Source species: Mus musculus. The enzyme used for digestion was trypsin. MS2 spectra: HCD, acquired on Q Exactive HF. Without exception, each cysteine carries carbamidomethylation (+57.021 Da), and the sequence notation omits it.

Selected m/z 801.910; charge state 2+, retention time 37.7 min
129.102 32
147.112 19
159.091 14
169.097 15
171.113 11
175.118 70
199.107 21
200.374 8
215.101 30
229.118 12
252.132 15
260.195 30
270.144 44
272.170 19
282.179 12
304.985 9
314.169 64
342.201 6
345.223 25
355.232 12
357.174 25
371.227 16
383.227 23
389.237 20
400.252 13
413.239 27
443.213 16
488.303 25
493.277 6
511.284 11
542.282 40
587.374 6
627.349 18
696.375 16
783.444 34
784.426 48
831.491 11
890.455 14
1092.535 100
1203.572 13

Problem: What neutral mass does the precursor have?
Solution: 1601.805 Da, which is the difference m/z − 1.00728 multiplied by 2.

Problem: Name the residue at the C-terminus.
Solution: It is arginine (R).

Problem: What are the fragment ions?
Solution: a2 at 171.11; y1 at 175.12; b2 at 199.11; b3-H2O at 252.13; b3 at 270.14; int PAL at 282.18; y3 at 345.22; a4 at 355.23; b4 at 383.23; b5-H2O at 493.28; b5 at 511.28; y6 at 696.38; y10 at 1092.54; y11-NH3 at 1203.57

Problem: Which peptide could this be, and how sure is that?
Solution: TPALQPSPDVHN(+0.98)GLR, 95%

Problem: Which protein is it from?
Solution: Zinc finger CCCH domain-containing protein 11A (Zc3h11a, Q6NZF1), residues 179 to 193.

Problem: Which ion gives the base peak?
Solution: The ion observed at m/z 1092.535 is y10. It represents the last 10 residues (PSPDVHNGLR), charge 1+.

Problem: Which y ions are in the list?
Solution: y1, y3, y6 and y10.

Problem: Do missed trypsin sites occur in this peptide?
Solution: Missed sites: 0.